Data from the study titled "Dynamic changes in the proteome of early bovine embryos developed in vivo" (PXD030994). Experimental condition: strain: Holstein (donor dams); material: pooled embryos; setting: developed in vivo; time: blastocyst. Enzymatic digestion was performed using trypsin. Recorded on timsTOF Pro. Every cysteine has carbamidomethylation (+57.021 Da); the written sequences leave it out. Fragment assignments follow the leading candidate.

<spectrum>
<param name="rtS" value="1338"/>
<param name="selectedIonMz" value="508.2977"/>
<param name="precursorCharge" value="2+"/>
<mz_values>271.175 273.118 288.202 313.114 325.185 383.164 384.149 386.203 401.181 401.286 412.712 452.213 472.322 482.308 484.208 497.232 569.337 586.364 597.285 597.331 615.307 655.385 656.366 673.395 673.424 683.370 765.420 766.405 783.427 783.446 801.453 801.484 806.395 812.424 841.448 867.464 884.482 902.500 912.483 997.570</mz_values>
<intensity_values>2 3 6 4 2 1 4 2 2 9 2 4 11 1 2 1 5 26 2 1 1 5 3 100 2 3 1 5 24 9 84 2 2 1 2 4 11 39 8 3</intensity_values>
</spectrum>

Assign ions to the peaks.
y2 +LR = 288.202, y3 +I = 401.286, y4 +A = 472.322, y5 +N = 586.364, y6 +S = 673.395, y7 +Q = 801.453, y8 +T = 902.500, b6 = 615.307, y2-17 = 271.175, y5-17 = 569.337, y6-18 = 655.385, y6-17 = 656.366, y7-18 = 783.446, y8-18 = 884.482, b3-18 = 325.185, internal SNA = 273.118, internal SNAI = 386.203

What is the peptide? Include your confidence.
#1 LTQSNAILR 0.99

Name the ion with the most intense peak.
The ion observed at m/z 673.395 is y6. It represents the last 6 residues (SNAILR), charge 1+.